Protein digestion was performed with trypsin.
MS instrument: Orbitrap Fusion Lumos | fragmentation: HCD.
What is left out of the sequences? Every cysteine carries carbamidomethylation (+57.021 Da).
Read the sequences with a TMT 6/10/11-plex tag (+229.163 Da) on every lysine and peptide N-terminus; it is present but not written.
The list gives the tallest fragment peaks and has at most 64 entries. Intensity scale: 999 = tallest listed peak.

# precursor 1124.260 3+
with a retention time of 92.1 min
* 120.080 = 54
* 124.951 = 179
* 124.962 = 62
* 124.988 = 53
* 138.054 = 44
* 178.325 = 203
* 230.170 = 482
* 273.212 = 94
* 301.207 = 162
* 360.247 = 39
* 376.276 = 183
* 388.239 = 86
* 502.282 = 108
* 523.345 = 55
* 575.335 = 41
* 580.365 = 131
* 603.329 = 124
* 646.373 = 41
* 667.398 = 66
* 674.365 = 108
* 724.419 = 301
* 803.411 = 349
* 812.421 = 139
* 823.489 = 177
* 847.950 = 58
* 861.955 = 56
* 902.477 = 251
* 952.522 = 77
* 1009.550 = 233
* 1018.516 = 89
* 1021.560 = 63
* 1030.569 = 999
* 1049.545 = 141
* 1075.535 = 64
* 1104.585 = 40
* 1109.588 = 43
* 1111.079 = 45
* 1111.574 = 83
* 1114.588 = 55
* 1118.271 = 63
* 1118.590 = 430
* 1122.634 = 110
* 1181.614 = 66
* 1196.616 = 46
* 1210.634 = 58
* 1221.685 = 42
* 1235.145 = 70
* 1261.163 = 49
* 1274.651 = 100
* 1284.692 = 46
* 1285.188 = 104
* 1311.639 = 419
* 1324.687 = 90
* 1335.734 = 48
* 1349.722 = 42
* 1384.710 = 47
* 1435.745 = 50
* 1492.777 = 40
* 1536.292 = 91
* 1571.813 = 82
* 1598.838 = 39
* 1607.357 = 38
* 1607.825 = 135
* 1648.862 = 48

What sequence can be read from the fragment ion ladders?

The precursor appears at m/z 1124.260 with charge 3+; its neutral mass is 3369.758 Da.

y ladder from the C-terminus, baseline water + proton = 19.018:
y1 376.276: +357.258 = K(+229.16)
y2 523.345: +147.069 = F
y3 580.365: +57.020 = G
y4 667.398: +87.033 = S
y5 724.419: +57.021 = G
y6 823.489: +99.070 = V
y7 952.522: +129.033 = E
y8 1009.550: +57.028 = G
y9 1122.634: +113.084 = L/I
y11 1335.734: +213.100 = a gap consistent with N + V
y 1648.862: +313.128 = a stretch that the mass alone does not identify
Going from the last y ion to the whole peptide (MH+): 1721.90 = a stretch that the mass alone does not identify

b series, reading in from the N-terminus, initial value a proton (1.007):
b1 301.207: +300.200 = A with the terminal +229.16
b2 388.239: +87.032 = S
b3 502.282: +114.043 = N
b4 603.329: +101.047 = T
b5 674.365: +71.036 = A
b6 803.411: +129.046 = E
b7 902.477: +99.066 = V
b8 1049.545: +147.068 = F
b9 1196.616: +147.071 = F
b10 1311.639: +115.023 = D

Across the two ladders, b 1311.639 to the complement of y 1648.862: 411.27 = a stretch that the mass alone does not identify

These steps get as far as ASNTAEVFFD[411.27][313.128][213.100]LGEVGSGFK, leaving the gaps open. Each L may be isoleucine.

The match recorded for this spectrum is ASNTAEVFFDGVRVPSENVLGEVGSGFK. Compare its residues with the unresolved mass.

411.27 Da is GVRV, whose residues add up to 411.259.
313.128 Da is PSE, whose residues add up to 313.127.
213.100 Da is NV, whose residues add up to 213.111.
Calculated mass 3369.761 Da; observed 3369.758 Da.

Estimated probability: 99%
Ions assigned:
mz,ion
120.08,imm(F)
230.17,whole tag
273.21,a1
301.21,b1
360.25,a2
376.28,y1
388.24,b2
502.28,b3
523.35,y2
575.34,a4
580.37,y3
603.33,b4
646.37,a5
667.40,y4
674.37,b5
724.42,y5
803.41,b6
812.42,b13(2+)
823.49,y6
861.96,b14(2+)
902.48,b7
952.52,y7
1009.55,y8
1018.52,b17(2+)
1021.56,y18-H2O(2+)
1030.57,y18(2+)
1049.55,b8
1075.54,b18(2+)
1118.59,precursor-NH3(3+)
1122.63,y9
1181.61,b20(2+)
1196.62,b9
1235.15,y21(2+)
1274.65,b22(2+)
1284.69,y22(2+)
1285.19,y22(2+)+i
1311.64,b10
1335.73,y11
1648.86,y14